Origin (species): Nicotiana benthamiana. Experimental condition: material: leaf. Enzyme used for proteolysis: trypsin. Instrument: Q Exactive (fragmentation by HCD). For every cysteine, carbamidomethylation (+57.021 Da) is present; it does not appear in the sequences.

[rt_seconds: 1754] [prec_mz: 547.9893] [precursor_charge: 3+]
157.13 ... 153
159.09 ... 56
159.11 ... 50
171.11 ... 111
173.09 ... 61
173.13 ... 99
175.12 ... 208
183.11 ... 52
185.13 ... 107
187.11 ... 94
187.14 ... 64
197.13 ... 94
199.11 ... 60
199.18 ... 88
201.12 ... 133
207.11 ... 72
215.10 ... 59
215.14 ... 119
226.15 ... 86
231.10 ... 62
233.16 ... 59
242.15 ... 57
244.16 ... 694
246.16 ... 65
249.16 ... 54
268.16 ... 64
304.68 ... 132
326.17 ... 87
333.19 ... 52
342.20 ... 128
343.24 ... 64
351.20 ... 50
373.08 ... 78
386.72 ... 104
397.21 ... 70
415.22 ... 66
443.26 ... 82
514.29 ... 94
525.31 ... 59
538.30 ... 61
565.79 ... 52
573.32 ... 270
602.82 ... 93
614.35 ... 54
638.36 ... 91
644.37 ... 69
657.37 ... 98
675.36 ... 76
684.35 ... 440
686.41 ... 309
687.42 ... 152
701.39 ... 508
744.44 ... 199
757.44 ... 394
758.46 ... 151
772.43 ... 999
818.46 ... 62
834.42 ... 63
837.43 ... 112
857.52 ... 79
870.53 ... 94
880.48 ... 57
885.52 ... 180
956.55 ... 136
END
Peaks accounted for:
internal AL-CO: 157.13
internal VS-CO: 159.11
internal AL: 185.13
internal VS: 187.11
internal LT-CO: 187.14
internal VP: 197.13
internal LT: 215.14
y2-H2O: 226.15
internal TE: 231.10
internal GAL: 242.15
y2: 244.16
internal EVP: 326.17
b7-H2O++: 342.20
y3: 343.24
b7++: 351.20
b8++: 386.72
internal ALTE: 415.22
b9++: 443.26
b5-H2O: 525.31
y5: 573.32
b6: 644.37
y6: 686.41
b7: 701.39
a8: 744.44
y7: 757.44
b8: 772.43
a9: 857.52
y8: 870.53
b9: 885.52
b10: 956.55
Candidate sequences: {"RIVSSTGALALTEVPK": "very high"}
Monoisotopic mass: 1640.9461 Da | Share of listed intensity explained: 63% | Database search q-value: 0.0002 | Order not shown by the fragments: R1-T6, T12-E13, P15-K16